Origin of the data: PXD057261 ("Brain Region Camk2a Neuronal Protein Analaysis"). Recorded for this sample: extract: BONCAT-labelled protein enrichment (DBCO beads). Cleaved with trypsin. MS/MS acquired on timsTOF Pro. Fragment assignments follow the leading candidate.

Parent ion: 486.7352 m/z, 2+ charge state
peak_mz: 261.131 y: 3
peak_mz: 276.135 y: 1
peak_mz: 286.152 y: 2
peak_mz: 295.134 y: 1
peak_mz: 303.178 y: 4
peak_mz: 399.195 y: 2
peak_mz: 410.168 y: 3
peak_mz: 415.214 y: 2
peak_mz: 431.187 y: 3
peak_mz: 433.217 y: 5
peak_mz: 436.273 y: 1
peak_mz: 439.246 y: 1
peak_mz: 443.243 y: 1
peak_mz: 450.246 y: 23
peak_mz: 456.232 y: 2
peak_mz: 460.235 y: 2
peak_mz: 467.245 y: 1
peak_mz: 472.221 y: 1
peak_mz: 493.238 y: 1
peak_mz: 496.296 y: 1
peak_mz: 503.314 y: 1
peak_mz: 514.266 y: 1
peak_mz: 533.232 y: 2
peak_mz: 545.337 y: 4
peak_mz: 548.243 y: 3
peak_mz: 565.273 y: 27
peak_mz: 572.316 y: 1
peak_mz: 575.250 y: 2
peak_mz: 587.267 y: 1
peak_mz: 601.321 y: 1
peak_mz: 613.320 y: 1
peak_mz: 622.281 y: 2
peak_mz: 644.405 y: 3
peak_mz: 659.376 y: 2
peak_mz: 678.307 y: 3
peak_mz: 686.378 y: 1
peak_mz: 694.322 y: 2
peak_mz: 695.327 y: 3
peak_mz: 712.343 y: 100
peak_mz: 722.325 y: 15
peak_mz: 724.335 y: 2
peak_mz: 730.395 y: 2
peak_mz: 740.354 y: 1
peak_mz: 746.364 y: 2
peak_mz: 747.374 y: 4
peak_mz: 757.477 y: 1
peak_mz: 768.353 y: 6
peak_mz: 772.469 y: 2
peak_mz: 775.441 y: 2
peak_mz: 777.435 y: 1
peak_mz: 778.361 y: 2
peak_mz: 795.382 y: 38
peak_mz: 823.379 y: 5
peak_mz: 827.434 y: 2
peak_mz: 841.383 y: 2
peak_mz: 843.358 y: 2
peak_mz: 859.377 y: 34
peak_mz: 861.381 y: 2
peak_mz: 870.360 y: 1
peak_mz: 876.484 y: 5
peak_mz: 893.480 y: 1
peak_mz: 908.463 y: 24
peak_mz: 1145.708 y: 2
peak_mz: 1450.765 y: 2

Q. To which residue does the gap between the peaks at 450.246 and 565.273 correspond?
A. A difference of 115.027 is observed; it matches aspartate (D), residue mass 115.027.

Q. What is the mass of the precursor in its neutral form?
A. 971.456 Da; that is (m/z − 1.00728) times 2.

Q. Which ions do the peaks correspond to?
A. 303.178: y2+; 450.246: y3+; 565.273: y4+; 712.343: y5+; 859.377: y6+; 286.152: y2-NH3+; 433.217: y3-NH3+; 548.243: y4-NH3+; 795.382: y6-CH4SO+; 276.135: int FQ; 410.168: int FDF

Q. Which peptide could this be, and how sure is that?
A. LM[Oxidation]FDFQR
How sure: 0.99

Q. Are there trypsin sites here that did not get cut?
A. Missed sites: 0.

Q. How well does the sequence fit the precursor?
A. Calculated m/z: 486.7340; error: +2.4 ppm.

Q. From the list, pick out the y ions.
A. y2, y3, y4, y5 and y6.